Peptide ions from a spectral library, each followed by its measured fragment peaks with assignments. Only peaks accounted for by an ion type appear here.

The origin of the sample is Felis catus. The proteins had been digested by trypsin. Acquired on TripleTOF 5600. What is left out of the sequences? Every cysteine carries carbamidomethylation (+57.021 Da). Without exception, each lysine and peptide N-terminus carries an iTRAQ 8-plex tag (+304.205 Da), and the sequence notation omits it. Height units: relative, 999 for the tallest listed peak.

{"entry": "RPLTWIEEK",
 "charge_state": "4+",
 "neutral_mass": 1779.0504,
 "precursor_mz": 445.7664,
 "peaks": [[102.054, 124, "imm E"], [159.091, 999, "imm W"], [305.209, 94, "intact tag"], [451.314, 358, "y1"], [461.308, 193, "b1"], [541.337, 51, "b2-NH3"], [562.348, 102, "y2-H2O"], [580.355, 107, "y2"], [643.458, 57, "a3"], [654.406, 48, "b3-NH3"], [744.494, 213, "a4"], [754.485, 355, "b4-H2O"], [772.497, 220, "b4"], [930.578, 501, "a5"], [940.566, 58, "b5-H2O"], [958.584, 131, "b5"]]}
Est. probability: 99%

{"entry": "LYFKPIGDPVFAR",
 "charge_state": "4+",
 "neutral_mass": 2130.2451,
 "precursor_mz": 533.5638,
 "peaks": [[136.076, 539, "imm Y"], [175.118, 344, "y1"], [229.129, 192, "y2-NH3"], [305.211, 670, "intact tag"], [344.194, 171, "int. PVF"], [390.297, 166, "a1"], [393.223, 163, "y3"], [418.294, 999, "b1"], [492.294, 171, "y4"], [553.354, 219, "a2"], [581.358, 259, "b2"], [589.350, 787, "y5"], [761.403, 241, "y7"], [953.511, 225, "y9-H2O"]]}
Est. probability: 99%

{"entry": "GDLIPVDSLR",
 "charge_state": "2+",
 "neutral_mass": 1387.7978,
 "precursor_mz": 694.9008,
 "peaks": [[175.119, 175, "y1"], [271.176, 36, "y2-NH3"], [312.157, 70, "int. PVD"], [358.208, 32, "y3-NH3"], [362.239, 28, "b1"], [375.233, 316, "y3"], [477.258, 411, "b2"], [562.345, 47, "a3"], [590.343, 180, "b3"], [669.347, 91, "y6-NH3"], [686.376, 351, "y6"], [703.422, 243, "b4"], [799.468, 100, "y7"], [912.557, 231, "y8"], [1010.550, 26, "y9-NH3"], [1014.594, 35, "b7"], [1027.575, 38, "y9"], [1101.617, 28, "b8"], [1388.795, 999, "p"]]}
Est. probability: 99%